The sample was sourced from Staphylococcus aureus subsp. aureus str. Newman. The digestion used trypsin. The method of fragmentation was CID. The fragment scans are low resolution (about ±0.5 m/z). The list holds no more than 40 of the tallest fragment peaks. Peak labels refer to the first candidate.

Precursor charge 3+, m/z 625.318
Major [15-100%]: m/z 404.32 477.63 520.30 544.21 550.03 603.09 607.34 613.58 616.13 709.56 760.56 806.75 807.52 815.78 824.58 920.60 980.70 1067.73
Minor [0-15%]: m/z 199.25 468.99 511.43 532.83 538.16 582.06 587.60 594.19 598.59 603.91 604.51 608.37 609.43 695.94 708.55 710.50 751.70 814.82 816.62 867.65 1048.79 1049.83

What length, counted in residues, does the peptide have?
Number of residues: 16.

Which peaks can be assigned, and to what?
609.43: y(5)
807.52: y(7)
404.32: y(7)^2
695.94: y(12)^2
760.56: y(13)^2
824.58: y(14)^2
550.03: y(14)^3
920.60: b(8)
1067.73: b(9)
468.99: y(8)-H2O^2
751.70: y(13)-H2O^2
815.78: y(14)-H2O^2
544.21: y(14)-H2O^3
199.25: a(2)

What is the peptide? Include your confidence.
1) LIQELAHDFPTGTHER(+10.01) (prob. 0.99)